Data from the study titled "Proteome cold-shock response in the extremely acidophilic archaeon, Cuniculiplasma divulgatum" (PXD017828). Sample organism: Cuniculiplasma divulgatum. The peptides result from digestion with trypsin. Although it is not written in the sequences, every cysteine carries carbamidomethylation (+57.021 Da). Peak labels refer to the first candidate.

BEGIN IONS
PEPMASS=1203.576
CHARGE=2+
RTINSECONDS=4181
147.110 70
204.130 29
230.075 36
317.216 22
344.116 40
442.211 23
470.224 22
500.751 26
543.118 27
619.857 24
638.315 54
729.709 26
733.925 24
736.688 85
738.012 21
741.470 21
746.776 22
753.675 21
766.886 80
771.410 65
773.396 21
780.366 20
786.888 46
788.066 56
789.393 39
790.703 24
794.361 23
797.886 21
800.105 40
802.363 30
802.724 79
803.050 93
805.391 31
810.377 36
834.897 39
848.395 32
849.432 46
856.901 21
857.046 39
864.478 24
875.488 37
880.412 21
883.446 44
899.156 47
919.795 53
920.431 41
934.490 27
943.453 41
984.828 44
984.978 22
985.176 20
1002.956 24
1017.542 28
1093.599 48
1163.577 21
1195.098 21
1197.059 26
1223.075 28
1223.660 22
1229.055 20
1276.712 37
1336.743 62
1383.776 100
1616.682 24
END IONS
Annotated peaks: 920.431 is y8, 802.363 is y7-NH3, 470.224 is b5-H2O
Proposed peptide: IATDSLQIFGGYGYTTDLDAER
Reliability: weak